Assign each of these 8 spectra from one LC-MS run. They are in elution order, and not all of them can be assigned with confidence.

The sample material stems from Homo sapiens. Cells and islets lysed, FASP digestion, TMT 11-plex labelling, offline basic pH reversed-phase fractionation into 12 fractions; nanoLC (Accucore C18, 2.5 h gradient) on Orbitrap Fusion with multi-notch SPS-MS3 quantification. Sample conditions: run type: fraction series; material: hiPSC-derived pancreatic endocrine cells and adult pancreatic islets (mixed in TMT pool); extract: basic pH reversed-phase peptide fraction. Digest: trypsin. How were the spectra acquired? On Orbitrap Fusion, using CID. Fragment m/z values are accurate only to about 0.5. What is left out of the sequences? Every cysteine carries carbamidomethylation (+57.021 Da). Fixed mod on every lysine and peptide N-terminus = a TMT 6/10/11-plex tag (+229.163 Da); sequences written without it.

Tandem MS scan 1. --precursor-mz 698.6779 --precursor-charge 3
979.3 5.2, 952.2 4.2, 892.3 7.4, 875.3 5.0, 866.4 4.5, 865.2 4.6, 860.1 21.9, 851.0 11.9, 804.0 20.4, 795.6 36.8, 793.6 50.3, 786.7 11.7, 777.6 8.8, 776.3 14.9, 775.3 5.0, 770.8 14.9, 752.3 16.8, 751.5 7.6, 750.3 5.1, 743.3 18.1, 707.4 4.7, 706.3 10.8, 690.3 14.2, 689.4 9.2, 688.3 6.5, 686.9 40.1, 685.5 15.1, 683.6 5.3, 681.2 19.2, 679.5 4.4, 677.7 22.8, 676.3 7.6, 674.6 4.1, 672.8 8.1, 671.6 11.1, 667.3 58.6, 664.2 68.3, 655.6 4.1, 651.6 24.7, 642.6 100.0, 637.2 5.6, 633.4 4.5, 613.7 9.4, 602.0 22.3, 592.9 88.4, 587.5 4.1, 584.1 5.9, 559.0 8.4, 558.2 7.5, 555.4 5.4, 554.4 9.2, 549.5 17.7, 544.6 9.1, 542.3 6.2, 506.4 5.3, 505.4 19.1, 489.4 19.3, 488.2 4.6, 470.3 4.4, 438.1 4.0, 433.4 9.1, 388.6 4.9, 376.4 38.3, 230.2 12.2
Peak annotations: 642.6: b9-H2O++, 592.9: b8-H2O++, 793.6: y5, 376.4: y1, 795.6: b12++, 651.6: b9++, 602.0: b8++, 860.1: b13++, 505.4: y2, 549.5: b7-H2O++, 752.3: b11++, 851.0: b13-H2O++, 706.3: y4, 689.4: y4-NH3, 433.4: b5++, 506.4: y2 13C, 750.3: b4, 707.4: y4 13C, 587.5: b3
Peptide candidates: {"HYGYN[Deamidated]SYSVSNSEK": 0.98}

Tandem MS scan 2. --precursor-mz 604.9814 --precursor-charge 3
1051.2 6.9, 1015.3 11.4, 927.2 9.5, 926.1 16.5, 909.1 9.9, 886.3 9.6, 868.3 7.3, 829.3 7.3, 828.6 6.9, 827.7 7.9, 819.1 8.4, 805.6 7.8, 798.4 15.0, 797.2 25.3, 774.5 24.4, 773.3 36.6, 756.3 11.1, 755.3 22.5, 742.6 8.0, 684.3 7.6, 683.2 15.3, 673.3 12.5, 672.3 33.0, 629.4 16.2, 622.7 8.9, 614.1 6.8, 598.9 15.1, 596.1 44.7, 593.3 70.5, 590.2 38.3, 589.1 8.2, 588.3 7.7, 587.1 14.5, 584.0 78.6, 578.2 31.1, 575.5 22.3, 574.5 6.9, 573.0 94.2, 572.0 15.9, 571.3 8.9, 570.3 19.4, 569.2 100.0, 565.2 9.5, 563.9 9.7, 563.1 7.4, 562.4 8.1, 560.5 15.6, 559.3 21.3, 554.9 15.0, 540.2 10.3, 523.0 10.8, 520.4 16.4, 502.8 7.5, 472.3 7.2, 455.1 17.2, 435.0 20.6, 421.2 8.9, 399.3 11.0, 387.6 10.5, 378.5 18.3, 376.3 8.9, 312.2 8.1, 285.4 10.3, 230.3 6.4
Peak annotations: 569.2: y4, 773.3: b5, 672.3: b4, 797.2: y6, 755.3: b5-H2O, 559.3: b3, 570.3: y4 13C, 926.1: y7, 520.4: y8++, 683.2: y5, 598.9: precursor-H2O+++, 673.3: b4 13C, 756.3: b5-H2O 13C, 399.3: y6++, 886.3: b6, 565.2: b8++, 927.2: y7 13C, 622.7: b9++, 312.2: y2, 684.3: y5 13C, 868.3: b6-H2O, 472.3: y3
Peptide candidates: {"DTLLTIENNPCHR as its M+1 isotope": 0.99}

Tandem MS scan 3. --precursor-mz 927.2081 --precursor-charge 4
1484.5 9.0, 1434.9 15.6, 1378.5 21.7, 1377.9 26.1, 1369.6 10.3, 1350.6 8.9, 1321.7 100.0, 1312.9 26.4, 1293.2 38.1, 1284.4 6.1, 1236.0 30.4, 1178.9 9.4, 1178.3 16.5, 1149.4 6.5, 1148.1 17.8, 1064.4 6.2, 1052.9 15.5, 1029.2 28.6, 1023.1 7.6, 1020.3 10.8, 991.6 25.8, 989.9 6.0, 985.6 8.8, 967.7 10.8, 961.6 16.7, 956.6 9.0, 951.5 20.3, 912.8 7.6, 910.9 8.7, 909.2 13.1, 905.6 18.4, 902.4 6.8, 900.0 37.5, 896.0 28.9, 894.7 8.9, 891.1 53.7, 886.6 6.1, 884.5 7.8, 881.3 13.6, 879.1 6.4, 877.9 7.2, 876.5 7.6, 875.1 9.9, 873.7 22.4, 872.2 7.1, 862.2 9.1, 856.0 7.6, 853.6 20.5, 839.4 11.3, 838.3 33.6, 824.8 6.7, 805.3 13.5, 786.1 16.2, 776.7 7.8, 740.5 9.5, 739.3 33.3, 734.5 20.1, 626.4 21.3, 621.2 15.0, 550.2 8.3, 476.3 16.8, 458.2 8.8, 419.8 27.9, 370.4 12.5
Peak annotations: 1321.7: y24++, 1293.2: y23++, 838.3: b6, 739.3: b5, 1236.0: y22++, 1029.2: y18++ or b27+++, 991.6: b26+++, 626.4: b4, 853.6: b21+++, 951.5: b7, 734.5: y6 or b18+++, 786.1: y21+++, 1434.9: y26++, 621.2: y5, 805.3: y7, 370.4: b5++, 839.4: b6 13C, 740.5: b5 13C, 1178.9: y21++, 1484.5: y27++, 1350.6: b11, 458.2: b2, 550.2: y4, 989.9: y27+++
Peptide candidates: {"NNPAIVIIGNN[Deamidated]GQIHYDHQNDGASQALASCQR": 0.70, "NNPAIVIIGNNGQIHYDHQN[Deamidated]DGASQALASCQR": 0.05, "NNPAIVIIGN[Deamidated]NGQIHYDHQNDGASQALASCQR": 0.05}
These differ only in where the modification sits.

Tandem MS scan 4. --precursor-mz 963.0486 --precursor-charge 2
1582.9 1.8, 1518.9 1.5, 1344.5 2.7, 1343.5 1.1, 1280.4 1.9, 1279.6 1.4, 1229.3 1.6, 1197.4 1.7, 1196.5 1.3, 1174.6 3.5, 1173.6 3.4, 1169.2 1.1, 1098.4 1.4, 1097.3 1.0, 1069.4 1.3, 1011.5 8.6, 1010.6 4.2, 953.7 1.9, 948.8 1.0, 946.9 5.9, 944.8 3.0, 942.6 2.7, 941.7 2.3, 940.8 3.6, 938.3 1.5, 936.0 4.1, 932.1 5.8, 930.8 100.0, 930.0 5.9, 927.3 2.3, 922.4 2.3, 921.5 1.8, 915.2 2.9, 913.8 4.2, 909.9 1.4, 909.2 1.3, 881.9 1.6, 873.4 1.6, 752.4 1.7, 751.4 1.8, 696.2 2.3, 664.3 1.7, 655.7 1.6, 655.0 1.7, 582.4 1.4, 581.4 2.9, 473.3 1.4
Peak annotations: 581.4: y5, 696.2: b5, 582.4: y5 13C
Peptide candidates: {"LGPQASSQVVM[Oxidation]PPLVR as its M+1 isotope": 0.40}

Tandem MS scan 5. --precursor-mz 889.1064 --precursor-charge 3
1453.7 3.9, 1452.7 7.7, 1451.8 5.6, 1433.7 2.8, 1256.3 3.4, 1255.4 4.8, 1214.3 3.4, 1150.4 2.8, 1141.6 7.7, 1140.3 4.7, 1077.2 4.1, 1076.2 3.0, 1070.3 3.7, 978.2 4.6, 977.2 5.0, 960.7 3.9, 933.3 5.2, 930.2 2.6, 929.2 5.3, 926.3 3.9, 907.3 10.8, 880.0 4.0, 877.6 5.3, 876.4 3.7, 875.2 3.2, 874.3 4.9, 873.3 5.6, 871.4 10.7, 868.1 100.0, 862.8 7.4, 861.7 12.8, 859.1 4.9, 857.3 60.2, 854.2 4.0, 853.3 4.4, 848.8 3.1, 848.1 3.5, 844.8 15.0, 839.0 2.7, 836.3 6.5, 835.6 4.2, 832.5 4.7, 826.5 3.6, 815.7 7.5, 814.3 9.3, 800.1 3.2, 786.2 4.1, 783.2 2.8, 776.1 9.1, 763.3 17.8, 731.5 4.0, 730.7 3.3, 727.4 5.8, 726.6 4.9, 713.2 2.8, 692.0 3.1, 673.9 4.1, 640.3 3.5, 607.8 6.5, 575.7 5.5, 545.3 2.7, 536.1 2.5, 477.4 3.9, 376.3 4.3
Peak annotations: 868.1: y12++, 763.3: b11++, 844.8: b12++, 814.3: y5, 727.4: y4, 1451.8: y10, 977.2: y6, 1255.4: y8, 376.3: y1, 477.4: y2, 640.3: y3, 1256.3: y8 13C, 713.2: b4
Peptide candidates: {"WSPLSEM[Oxidation]HPVDYYSSYTK as its M+1 isotope": 0.95}

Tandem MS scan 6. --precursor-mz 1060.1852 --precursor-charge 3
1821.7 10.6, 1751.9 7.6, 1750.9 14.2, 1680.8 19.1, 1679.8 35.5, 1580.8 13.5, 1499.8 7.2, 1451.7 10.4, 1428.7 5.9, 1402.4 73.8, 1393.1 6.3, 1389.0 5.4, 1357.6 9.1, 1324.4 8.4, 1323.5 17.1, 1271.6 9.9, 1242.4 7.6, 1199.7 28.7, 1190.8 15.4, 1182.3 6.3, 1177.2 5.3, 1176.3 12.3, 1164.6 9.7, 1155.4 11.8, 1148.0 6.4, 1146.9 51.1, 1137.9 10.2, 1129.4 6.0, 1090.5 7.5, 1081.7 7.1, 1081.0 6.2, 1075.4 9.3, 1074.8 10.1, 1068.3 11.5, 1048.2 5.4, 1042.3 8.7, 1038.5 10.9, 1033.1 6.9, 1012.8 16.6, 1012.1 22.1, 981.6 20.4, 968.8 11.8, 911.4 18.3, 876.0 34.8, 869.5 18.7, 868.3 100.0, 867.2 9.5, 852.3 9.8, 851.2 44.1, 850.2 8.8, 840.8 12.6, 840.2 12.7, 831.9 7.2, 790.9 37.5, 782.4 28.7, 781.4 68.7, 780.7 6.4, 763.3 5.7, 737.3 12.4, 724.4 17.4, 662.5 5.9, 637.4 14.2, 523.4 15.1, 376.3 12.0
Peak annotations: 868.3: y6, 1402.4: b24++, 781.4: y5, 1146.9: b19-H2O++, 851.2: b5, 790.9: b11++ or y14-H2O++, 1679.8: b12, 876.0: b13++, 1199.7: b20++, 782.4: y5 13C, 981.6: y7, 1680.8: b12 13C, 869.5: y6 13C, 911.4: b14++, 724.4: y4, 1323.5: b9, 1012.8: b16++, 1190.8: b20-H2O++, 523.4: y2, 637.4: y3, 1750.9: b13, 1580.8: b11 or y14-H2O, 840.8: b12++, 737.3: b4, 376.3: y1, 968.8: b15++, 1821.7: b14, 1451.7: b10, 1271.6: b22++, 852.3: b5 13C, 1164.6: y20++, 1357.6: y11, 1324.4: b9 13C, 1751.9: b13 13C, 1090.5: b18-H2O++, 1499.8: y13, 1393.1: b24-H2O++, 1428.7: y12, 662.5: b9++, 763.3: y5-H2O
Peptide candidates: {"YTNENPNNFQEVAADSSSISGSNFK": 0.99}

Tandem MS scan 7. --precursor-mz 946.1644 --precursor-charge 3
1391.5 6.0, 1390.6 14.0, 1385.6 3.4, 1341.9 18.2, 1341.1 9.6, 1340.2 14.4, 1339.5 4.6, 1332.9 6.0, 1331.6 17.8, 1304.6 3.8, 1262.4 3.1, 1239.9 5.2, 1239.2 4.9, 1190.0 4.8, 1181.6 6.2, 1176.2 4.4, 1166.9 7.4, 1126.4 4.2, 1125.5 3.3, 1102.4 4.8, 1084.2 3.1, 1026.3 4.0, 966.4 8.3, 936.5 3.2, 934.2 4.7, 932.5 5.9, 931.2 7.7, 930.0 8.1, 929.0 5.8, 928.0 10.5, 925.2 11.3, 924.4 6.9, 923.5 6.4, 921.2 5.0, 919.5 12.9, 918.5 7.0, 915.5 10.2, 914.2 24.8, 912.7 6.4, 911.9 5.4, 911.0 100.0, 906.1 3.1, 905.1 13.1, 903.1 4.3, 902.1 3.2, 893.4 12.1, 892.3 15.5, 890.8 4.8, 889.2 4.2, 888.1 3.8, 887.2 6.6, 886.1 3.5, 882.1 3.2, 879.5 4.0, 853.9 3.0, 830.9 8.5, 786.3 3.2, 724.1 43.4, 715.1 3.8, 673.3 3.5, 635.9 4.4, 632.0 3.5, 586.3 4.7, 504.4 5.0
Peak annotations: 724.1: y11++, 1331.6: b20++, 1390.6: b10, 905.1: y8, 830.9: y13++, 966.4: b13++ or y15-H2O++, 1166.9: b17++, 1391.5: b10 13C, 1190.0: y19++, 1102.4: b16++, 586.3: b3, 1176.2: b8, 673.3: b4, 786.3: b5, 1262.4: y9, 906.1: y8 13C
Peptide candidates: {"Q[Deamidated]VQSLTCEVDALKGTNESLER": 0.80, "QVQ[Deamidated]SLTCEVDALKGTNESLER": 0.20}
These differ only in where the modification sits.

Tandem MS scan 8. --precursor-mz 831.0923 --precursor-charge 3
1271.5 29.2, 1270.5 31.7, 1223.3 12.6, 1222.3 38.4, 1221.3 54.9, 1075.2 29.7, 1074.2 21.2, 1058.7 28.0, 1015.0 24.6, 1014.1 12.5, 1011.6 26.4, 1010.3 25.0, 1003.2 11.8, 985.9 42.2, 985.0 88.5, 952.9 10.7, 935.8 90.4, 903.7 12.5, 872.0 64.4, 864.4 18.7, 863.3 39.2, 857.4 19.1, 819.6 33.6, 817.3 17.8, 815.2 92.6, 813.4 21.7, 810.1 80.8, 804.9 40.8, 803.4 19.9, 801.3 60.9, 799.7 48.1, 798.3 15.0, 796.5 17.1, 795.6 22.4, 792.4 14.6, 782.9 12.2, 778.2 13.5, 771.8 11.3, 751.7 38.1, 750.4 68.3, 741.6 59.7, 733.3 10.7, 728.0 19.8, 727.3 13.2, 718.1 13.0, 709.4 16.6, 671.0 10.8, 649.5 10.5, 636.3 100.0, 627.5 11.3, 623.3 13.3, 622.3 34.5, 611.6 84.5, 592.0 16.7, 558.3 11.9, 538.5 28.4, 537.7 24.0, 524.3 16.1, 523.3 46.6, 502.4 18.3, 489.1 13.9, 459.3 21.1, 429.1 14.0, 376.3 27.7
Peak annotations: 636.3: y8++, 815.2: b11++, 935.8: b13++, 985.0: b14++, 611.6: b8++, 810.1: y11++, 750.4: y4, 741.6: b10++, 1221.3: b8, 523.3: y2, 863.3: y5, 1222.3: b8 13C, 622.3: y3, 1270.5: y8, 1271.5: y8 13C, 1058.7: b15++, 1010.3: y6, 864.4: y5 13C, 524.3: y2 13C, 623.3: y3 13C, 733.3: y4-NH3
Peptide candidates: {"HNIM[Dioxidation]DFAMPYFIQVM[Oxidation]K": 0.55, "HNIMDFAM[Dioxidation]PYFIQVM[Oxidation]K": 0.30}
These differ only in where the modification sits.